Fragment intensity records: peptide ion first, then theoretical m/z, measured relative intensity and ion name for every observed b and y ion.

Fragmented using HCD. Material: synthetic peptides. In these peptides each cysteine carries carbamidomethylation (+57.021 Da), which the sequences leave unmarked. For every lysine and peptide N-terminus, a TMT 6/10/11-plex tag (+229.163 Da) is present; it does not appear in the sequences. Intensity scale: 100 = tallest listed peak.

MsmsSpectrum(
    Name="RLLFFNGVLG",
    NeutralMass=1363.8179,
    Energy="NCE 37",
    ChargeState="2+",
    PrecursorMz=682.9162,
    ions=[(189.1234,19,"y2"),(386.2713,5,"b1"),(453.7918,6,"b5++"),(499.3554,2,"b2"),(510.8132,35,"b6++"),(539.3240,100,"b7++"),(588.8582,28,"b8++"),(612.4395,4,"b3"),(645.4002,6,"b9++"),(759.5079,7,"b4"),(906.5763,6,"b5"),(1020.6192,8,"b6"),(1077.6406,42,"b7"),(1176.7091,9,"b8")]
)

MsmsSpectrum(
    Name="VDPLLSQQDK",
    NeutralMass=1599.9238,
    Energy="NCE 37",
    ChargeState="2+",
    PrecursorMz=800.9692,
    ions=[(329.2386,21,"b1"),(376.2757,44,"y1"),(444.2656,100,"b2"),(491.3027,9,"y2"),(541.3184,6,"b3"),(619.3613,11,"y3"),(654.4024,15,"b4"),(747.4199,6,"y4"),(767.4865,10,"b5"),(834.4518,20,"y5"),(854.5185,4,"b6"),(947.5359,9,"y6"),(982.5771,2,"b7"),(1060.6200,2,"y7"),(1110.6356,1,"b8"),(1157.6727,26,"y8"),(1225.6626,4,"b9"),(1272.6997,5,"y9")]
)

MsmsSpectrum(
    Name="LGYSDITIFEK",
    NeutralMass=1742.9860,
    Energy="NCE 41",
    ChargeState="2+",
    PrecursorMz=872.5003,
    ions=[(343.2543,35,"b1"),(376.2757,46,"y1"),(400.2757,32,"b2"),(505.3183,22,"y2"),(563.3391,20,"b3"),(650.3711,10,"b4"),(652.3867,38,"y3"),(765.3980,100,"b5"),(866.5185,18,"y5"),(878.4821,23,"b6"),(979.5298,35,"b7"),(1092.6139,10,"b8"),(1094.6295,4,"y7"),(1181.6615,4,"y8"),(1239.6823,5,"b9"),(1344.7249,1,"y9"),(1368.7249,3,"b10"),(1401.7463,4,"y10")]
)